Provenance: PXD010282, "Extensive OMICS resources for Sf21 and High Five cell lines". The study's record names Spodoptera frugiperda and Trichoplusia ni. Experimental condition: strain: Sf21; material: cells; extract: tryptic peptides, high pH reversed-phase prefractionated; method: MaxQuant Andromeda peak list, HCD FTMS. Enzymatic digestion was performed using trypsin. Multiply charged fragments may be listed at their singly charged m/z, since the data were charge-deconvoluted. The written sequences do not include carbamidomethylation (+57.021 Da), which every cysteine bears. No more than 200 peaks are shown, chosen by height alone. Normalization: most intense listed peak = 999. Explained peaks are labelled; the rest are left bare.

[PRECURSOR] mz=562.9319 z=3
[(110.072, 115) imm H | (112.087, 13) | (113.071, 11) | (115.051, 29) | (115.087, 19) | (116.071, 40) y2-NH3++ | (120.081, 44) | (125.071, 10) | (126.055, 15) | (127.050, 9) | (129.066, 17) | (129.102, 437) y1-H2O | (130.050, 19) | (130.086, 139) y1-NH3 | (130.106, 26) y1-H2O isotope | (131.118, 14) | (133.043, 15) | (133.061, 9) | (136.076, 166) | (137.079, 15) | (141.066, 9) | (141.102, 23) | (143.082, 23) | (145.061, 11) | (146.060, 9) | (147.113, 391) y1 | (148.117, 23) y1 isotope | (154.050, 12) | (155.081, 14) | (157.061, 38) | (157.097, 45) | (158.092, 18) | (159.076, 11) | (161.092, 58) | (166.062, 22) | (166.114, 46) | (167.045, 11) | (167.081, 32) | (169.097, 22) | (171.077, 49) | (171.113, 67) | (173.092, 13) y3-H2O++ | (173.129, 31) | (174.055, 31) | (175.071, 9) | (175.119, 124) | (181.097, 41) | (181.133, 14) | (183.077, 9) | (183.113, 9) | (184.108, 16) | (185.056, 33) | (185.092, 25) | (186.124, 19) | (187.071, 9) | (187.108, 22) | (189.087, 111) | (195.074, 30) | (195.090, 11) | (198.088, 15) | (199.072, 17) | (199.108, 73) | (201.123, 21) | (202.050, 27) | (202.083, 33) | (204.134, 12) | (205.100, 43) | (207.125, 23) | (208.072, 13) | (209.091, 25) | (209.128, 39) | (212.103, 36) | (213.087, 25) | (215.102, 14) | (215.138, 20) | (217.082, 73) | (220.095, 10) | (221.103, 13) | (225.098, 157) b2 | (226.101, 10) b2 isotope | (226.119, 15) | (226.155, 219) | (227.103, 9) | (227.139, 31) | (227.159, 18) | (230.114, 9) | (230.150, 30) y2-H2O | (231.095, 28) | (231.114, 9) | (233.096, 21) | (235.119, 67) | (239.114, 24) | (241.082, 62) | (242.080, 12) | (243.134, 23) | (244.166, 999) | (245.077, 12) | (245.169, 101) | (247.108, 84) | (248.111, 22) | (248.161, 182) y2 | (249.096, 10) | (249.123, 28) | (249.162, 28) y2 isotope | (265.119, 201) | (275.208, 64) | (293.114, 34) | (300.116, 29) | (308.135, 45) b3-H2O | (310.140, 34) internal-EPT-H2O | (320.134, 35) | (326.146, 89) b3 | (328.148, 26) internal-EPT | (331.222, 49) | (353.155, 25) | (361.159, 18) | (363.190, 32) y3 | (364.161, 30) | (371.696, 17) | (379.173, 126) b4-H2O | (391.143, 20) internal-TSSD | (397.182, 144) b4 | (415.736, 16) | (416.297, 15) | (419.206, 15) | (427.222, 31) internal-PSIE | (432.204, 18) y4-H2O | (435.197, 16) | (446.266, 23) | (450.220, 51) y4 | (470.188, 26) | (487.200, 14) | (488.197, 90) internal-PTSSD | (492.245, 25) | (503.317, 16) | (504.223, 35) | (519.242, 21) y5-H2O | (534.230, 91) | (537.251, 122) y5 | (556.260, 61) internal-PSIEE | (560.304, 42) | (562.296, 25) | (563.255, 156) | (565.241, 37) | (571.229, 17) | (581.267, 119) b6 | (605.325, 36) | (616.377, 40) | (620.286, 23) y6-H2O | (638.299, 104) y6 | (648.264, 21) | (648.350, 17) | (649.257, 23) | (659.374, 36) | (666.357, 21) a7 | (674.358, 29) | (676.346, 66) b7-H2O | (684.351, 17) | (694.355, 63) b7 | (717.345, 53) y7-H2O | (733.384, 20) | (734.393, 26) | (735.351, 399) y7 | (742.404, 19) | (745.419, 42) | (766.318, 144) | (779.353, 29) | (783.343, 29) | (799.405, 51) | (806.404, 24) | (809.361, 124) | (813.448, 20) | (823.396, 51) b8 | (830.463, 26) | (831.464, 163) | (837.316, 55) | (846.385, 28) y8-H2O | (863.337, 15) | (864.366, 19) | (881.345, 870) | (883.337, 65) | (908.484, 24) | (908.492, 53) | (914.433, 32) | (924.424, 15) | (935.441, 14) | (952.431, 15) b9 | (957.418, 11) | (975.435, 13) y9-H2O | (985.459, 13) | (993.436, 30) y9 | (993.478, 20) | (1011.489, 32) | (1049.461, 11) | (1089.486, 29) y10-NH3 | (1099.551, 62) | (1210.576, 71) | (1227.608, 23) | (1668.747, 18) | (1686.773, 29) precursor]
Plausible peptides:
1) SHTAPSIEEPTSSDTK, near certain, 99%
PTMs: none
Formula: C69H111N19O30
Theoretical neutral mass: 1685.7744 Da
Precursor error: -0.3 ppm
Share of listed intensity explained: 33%
Backbone bonds with an ion: 13 of 15
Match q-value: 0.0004
Observed mass: 1685.774 Da